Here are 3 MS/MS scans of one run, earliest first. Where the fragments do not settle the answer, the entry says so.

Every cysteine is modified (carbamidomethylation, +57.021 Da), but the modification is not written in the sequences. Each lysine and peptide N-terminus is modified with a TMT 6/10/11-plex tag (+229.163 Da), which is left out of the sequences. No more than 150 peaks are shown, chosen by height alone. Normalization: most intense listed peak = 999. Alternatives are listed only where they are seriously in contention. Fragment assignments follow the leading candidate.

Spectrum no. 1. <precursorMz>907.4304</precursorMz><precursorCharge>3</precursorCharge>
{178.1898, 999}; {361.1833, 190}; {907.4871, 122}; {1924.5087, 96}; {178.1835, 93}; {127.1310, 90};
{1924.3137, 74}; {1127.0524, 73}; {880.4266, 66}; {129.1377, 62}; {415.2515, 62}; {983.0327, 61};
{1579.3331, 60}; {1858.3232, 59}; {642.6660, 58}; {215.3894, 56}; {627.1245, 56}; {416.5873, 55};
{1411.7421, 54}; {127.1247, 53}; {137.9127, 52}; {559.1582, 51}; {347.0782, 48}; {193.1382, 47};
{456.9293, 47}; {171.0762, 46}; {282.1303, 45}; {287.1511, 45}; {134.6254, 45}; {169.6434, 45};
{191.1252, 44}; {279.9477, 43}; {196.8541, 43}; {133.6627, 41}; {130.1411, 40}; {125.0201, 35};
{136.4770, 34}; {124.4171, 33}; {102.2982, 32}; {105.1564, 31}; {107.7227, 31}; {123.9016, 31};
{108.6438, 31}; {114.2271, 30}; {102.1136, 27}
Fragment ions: nothing assigned
Best match: no confident match

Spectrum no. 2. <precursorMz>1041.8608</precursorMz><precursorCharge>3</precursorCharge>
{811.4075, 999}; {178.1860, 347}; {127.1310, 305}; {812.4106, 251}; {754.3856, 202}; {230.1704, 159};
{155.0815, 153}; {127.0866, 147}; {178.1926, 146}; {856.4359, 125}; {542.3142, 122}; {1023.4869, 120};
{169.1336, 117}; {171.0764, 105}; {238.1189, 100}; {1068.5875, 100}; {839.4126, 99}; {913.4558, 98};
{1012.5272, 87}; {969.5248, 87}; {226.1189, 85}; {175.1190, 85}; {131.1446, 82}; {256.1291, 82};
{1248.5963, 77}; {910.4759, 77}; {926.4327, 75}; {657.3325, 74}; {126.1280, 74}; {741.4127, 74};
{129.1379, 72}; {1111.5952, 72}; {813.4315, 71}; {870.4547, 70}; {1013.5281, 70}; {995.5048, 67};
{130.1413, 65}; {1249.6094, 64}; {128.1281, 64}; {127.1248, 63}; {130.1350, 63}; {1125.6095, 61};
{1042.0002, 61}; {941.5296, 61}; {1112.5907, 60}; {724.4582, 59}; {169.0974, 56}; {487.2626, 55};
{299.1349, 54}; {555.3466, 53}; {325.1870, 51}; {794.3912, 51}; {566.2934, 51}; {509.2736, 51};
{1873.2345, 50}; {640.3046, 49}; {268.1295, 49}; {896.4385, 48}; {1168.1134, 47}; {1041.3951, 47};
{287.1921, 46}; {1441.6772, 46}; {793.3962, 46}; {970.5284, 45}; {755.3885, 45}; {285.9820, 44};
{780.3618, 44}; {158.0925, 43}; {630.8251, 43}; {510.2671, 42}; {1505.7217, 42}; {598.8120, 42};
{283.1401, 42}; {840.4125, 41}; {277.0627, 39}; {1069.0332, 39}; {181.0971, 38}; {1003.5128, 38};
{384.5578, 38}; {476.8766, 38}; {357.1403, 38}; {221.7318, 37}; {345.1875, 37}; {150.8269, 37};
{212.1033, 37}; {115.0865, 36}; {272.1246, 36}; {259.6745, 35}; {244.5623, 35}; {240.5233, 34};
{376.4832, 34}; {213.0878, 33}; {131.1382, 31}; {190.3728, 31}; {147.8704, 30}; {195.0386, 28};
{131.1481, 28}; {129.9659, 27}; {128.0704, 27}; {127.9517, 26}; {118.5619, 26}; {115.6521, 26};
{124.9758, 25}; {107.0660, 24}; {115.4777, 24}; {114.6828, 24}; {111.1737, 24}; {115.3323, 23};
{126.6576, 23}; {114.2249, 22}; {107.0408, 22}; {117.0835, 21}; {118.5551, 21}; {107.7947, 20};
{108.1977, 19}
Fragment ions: nothing assigned
Best match: unknown

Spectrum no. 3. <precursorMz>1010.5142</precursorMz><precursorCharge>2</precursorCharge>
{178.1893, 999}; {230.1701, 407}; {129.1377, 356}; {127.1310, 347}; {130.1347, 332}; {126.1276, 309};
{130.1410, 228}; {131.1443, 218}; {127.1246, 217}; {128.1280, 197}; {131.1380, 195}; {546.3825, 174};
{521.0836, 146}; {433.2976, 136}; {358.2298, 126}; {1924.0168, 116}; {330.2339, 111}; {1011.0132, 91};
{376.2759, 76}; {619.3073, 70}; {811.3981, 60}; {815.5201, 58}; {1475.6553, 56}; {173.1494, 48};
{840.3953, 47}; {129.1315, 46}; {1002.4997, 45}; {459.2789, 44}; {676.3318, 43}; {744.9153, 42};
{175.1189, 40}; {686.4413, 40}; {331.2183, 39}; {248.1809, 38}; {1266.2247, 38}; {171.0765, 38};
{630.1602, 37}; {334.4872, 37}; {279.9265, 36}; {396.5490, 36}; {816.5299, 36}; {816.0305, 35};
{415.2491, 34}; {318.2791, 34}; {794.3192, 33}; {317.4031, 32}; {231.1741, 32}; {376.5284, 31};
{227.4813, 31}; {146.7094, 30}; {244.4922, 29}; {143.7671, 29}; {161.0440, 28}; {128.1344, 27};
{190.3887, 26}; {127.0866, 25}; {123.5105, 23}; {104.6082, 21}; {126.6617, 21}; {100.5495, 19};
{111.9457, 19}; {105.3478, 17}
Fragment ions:
| m/z | ion |
|---|---|
| 126.1276 | reporter ion |
| 127.1246 | reporter ion |
| 127.1310 | reporter ion |
| 128.1280 | reporter ion |
| 128.1344 | reporter ion |
| 129.1315 | reporter ion |
| 129.1377 | reporter ion |
| 130.1347 | reporter ion |
| 130.1410 | reporter ion |
| 131.1380 | reporter ion |
| 131.1443 | reporter ion |
| 230.1701 | cleaved tag |
| 231.1741 | cleaved tag iso1 |
| 330.2339 | a1 |
| 358.2298 | b1 |
| 376.2759 | y1 |
| 433.2976 | y2 |
| 459.2789 | b2 |
| 546.3825 | y3 |
| 619.3073 | b3 |
| 676.3318 | b4 |
Best match: QTCGYTSGQFDLGK
Confidence in the match: 0.90

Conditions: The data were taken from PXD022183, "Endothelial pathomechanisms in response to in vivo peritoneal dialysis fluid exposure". The sample derives from Homo sapiens. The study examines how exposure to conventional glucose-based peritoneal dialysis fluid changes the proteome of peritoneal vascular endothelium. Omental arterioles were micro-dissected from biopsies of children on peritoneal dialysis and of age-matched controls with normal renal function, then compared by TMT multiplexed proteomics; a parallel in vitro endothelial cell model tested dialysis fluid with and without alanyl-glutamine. The digestion used trypsin. Fragment spectra were generated by HCD and measured on Q Exactive.